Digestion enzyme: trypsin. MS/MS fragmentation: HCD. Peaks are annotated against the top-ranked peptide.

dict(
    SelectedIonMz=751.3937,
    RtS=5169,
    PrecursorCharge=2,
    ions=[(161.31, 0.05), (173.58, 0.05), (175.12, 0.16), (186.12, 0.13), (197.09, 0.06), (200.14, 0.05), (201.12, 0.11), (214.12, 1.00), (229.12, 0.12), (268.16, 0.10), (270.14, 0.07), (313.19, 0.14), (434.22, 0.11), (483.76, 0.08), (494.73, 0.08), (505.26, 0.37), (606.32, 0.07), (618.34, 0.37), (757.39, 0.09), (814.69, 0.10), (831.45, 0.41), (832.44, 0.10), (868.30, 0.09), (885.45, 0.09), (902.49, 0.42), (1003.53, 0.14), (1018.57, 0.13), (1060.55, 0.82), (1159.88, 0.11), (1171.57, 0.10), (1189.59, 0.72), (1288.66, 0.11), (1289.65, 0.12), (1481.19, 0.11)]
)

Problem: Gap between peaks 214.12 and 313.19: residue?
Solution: The gap is 99.07, which matches valine (V), residue mass 99.07.

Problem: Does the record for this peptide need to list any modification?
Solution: The answer is yes: carbamidomethylation on C13.

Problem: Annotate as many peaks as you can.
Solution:
y1: 175.12
a2: 186.12
b2-NH3: 197.09
VE-CO internal: 201.12
b2: 214.12
VE internal: 229.12
b3: 313.19
y3: 434.22
y4: 505.26
y5: 618.34
y7: 831.45
y8: 902.49
y9: 1003.53
y10: 1060.55
y11: 1189.59
y12: 1288.66

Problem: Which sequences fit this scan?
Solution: VNVEGTANVIAVC[Carbamidomethyl]R
Match confidence: confident
Could also be: none in contention

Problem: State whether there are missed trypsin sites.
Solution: There are none.

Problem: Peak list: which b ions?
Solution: b2 and b3.